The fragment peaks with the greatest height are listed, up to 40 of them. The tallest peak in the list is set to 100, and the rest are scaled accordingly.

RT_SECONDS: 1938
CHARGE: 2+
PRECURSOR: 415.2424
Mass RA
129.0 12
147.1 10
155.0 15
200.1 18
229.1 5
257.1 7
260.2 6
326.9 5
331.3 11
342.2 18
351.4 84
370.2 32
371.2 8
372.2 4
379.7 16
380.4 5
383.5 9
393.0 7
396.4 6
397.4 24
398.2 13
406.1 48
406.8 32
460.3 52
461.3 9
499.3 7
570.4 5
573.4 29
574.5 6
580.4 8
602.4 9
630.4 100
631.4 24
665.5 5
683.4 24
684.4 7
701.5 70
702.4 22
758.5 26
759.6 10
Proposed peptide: AGAGIEALK
Match confidence: 99%
PTMs: none | Elemental formula: C36H64N10O12 | Calculated monoisotopic mass: 828.4705 Da | Error: -0.3 ppm | Matched intensity: 80% | Bonds covered: 8 of 8 | From protein: Small ribosomal subunit protein uS3 (rpsC, Q18CG5) | Location: 81-89 | Protein's organism: Clostridioides difficile | Measured neutral mass: 828.470 Da | Residues the ladder does not order: none
Annotated peaks:
  129.0 b2
  147.1 y1
  200.1 b3
  229.1 a4
  257.1 b4
  260.2 y2
  331.3 y3
  351.4 y7^2+
  370.2 b5
  371.2 b5 isotope
  379.7 y8^2+
  406.1 parent-H2O^2+
  460.3 y4
  461.3 y4 isotope
  499.3 b6
  570.4 b7
  573.4 y5
  574.5 y5 isotope
  630.4 y6
  631.4 y6 isotope
  665.5 b8-H2O
  683.4 b8
  701.5 y7
  702.4 y7 isotope
  758.5 y8
  759.6 y8 isotope

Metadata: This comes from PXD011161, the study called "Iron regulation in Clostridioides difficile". Sample: Clostridioides difficile 050-P50-2011. Experimental condition: material: cells (cytoplasmic proteome); genotype: wild type; treatment: high iron; dose: 15 µM iron; time: exponential growth phase; medium: Clostridium difficile minimal medium (CDMM). Peptides were generated by digestion with trypsin. Measured on LTQ Orbitrap Elite (CID). Fragment masses are of low resolution, good to about 0.5 m/z.